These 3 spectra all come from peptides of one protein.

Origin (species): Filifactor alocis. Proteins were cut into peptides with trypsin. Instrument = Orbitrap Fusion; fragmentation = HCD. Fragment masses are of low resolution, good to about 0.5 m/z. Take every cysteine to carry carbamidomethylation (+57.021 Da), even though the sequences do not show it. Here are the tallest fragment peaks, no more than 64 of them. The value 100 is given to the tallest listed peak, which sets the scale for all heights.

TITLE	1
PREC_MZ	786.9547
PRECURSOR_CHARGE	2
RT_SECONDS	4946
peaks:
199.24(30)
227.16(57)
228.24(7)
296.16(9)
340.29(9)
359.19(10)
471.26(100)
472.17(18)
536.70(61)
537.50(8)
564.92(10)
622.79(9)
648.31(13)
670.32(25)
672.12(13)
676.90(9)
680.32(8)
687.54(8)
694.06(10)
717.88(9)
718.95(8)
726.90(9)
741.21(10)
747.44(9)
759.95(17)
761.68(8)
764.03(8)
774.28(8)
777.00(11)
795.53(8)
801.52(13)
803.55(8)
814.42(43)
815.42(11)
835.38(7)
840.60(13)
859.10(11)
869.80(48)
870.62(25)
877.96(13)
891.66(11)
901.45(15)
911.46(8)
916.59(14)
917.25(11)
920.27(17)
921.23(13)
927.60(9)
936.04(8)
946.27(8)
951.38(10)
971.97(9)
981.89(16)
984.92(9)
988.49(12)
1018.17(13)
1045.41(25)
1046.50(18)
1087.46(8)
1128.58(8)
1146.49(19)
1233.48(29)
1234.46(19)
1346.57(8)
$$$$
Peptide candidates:
1. LLLSTGSSPFVPNIK (confidence 99%)
Interpreted peaks: y4+ (471.26), y7+ +PFV (814.42), y8+ +S (901.45), y9+ +S (988.49), y10+ +G (1045.41), y11+ +T (1146.49), y12+ +S (1233.48), y13+ +L (1346.57), b2+ +LL (227.16), b3+ +L (340.29), b7+ (672.12), y11-H2O+ (1128.58), b8-H2O+ (741.21), a2+ (199.24), y4+ isotope (472.17), y7+ isotope (815.42), y10+ isotope (1046.50), y12+ isotope (1234.46)

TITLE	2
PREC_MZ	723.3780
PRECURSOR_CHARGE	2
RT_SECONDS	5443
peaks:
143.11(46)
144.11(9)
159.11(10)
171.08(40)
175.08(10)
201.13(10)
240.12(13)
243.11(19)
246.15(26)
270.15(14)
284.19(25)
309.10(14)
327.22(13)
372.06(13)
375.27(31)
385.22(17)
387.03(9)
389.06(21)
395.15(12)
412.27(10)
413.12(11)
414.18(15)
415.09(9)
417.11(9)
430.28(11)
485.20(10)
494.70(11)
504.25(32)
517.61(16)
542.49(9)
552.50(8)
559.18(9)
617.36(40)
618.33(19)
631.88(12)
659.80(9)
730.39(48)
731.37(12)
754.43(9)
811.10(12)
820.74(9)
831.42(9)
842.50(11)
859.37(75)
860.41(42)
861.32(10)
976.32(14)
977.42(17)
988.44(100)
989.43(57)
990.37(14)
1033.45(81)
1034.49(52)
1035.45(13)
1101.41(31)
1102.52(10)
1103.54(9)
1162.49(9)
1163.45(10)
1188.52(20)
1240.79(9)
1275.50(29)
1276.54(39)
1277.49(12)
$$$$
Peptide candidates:
1. GISSLEELIEEAR (confidence 99%)
Interpreted peaks: y1+ +R (175.08), y2+ +A (246.15), y3+ +E (375.27), y4+ +E (504.25), y5+ +I (617.36), y6+ +L (730.39), y7+ +E (859.37), y8+ +E (988.44), y8++ (494.70), y9+ +L (1101.41), y10+ +S (1188.52), y11+ +S (1275.50), b2+ +GI (171.08), b3-H2O+ (240.12), b4-H2O+ (327.22), a2+ (143.11), a5+ or y7++ (430.28), y5+ isotope (618.33), y6+ isotope (731.37), y7+ isotope (860.41), y8+ isotope (989.43), y9+ isotope (1102.52)

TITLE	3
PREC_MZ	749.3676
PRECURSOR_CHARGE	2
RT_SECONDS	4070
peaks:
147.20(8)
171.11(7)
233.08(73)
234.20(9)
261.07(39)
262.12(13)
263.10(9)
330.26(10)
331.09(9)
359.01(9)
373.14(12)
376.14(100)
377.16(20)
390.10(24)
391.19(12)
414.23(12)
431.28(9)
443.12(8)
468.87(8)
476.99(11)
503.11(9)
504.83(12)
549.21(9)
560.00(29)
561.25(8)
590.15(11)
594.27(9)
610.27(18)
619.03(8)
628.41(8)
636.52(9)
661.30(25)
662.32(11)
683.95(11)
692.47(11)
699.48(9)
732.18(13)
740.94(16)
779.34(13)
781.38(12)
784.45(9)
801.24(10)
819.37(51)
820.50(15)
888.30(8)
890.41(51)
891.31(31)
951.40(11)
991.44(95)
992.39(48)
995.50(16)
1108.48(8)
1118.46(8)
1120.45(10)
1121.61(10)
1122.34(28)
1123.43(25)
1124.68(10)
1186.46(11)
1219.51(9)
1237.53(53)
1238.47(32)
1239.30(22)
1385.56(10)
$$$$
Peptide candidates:
1. IFDMTAASTGLNEK (confidence 99%)
Interpreted peaks: y1+ +K (147.20), y3+ +NE (390.10), y4+ +L (503.11), y8+ (819.37), y9+ +A (890.41), y10+ +T (991.44), y12+ +DM (1237.53), b2+ +IF (261.07), b3+ +D (376.14), b10+ (995.50), b11+ +L (1108.48), y3-NH3+ (373.14), y12-H2O+ (1219.51), y13-H2O++ (683.95), b5-H2O+ (590.15), a2+ (233.08), y6+ or b6-H2O+ (661.30), b3+ isotope (377.16), y8+ isotope (820.50), y9+ isotope (891.31), y10+ isotope (992.39), y12+ isotope (1238.47)

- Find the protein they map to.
  Pyridine nucleotide-disulfide oxidoreductase (HMPREF0389_01201, D6GSW4).

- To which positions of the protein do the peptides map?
  LLLSTGSSPFVPNIK (108-122), IFDMTAASTGLNEK (332-345), GISSLEELIEEAR (756-768).

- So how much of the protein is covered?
  Coverage 5% (42/816 residues).